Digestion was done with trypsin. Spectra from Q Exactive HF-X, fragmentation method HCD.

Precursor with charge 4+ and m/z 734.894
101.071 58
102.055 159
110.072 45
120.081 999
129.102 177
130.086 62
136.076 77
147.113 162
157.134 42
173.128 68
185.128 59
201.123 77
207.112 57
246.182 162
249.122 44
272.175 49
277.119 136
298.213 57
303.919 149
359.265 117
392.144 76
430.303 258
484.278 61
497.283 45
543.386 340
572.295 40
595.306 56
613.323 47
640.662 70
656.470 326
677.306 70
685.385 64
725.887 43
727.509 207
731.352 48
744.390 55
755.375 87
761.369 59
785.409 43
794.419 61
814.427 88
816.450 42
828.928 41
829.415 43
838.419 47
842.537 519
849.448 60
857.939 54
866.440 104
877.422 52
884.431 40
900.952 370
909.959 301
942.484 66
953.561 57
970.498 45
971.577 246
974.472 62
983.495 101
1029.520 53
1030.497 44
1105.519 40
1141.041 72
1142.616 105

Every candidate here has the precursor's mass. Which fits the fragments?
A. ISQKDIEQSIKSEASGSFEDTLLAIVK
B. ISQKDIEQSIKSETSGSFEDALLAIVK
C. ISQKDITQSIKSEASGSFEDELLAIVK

B. Count the b and y ions that match: 15 for A, 23 for B and 10 for C.

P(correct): 99%
Marked peaks:
imm Q: 101.071
imm E: 102.055
imm F: 120.081
y1-H2O+: 129.102
y1-NH3+: 130.086
y1+: 147.113
int(AL-CO): 157.134
a2+: 173.128
int(AL): 185.128
b2+: 201.123
y2+: 246.182
int(FE-CO): 249.122
int(FE): 277.119
int(ALL): 298.213
y3+: 359.265
int(FED): 392.144
y4+: 430.303
y5+: 543.386
b5+: 572.295
y6+: 656.470
b6+: 685.385
y14++: 725.887
y7+: 727.509
b14-H2O++: 785.409
b14++: 794.419
b7+: 814.427
b15-H2O++: 828.928
b15-NH3++: 829.415
y8+: 842.537
b16-NH3++: 857.939
b16++: 866.440
b17-H2O++: 900.952
b17++: 909.959
b8+: 942.484
y9-H2O+: 953.561
y9+: 971.577
b18-H2O++: 974.472
b18++: 983.495
b9+: 1029.520
b20++: 1105.519
b21++: 1141.041
b10+: 1142.616